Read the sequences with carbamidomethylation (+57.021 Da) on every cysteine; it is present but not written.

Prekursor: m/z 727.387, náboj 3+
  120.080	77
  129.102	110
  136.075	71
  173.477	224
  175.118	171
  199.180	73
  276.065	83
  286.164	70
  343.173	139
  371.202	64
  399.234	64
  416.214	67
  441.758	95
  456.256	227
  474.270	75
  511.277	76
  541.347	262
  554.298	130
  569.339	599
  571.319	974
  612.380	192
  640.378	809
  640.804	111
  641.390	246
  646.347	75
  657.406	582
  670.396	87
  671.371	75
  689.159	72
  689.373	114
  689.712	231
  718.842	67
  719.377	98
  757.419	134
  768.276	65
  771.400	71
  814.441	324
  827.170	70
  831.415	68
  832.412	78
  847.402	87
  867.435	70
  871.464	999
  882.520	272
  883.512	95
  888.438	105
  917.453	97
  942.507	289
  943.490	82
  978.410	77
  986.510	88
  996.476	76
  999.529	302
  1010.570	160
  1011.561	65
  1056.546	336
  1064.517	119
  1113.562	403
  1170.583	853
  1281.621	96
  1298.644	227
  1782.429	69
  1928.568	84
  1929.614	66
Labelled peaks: [(175.118, "y1"), (474.270, "y4"), (571.319, "y5"), (286.164, "y5++"), (670.396, "y6"), (757.419, "y7"), (814.441, "y8"), (871.464, "y9"), (942.507, "y10"), (999.529, "y11"), (1056.546, "y12"), (1113.562, "y13"), (1170.583, "y14"), (1298.644, "y15"), (343.173, "b3"), (456.256, "b4"), (569.339, "b5"), (640.378, "b6"), (882.520, "b7"), (441.758, "b7++"), (1010.570, "b8"), (399.234, "y3-H2O"), (554.298, "y5-NH3"), (1281.621, "y15-NH3"), (646.347, "b13-H2O++"), (541.347, "a5"), (612.380, "a6"), (371.202, "int K(gg)Q")]
Leading candidate: RGEIIAK(gg)QGGGGAGGSVPGIER
Reliability: secure
Theoretical neutral mass: 2179.1458 Da; Share of listed intensity explained: 68%; Backbone bonds with an ion: 17 of 21; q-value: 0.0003; Taxon: Mus musculus; Measured neutral mass: 2179.139 Da; Residues the ladder does not order: R1-E3, G19-E21

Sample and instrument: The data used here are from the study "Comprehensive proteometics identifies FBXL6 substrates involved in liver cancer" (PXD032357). Sample: Mus musculus. Conditions of this sample: material: liver tissue; health: hepatocellular carcinoma. Peptides were produced with trypsin as the protease. These are HCD spectra acquired on Orbitrap Fusion.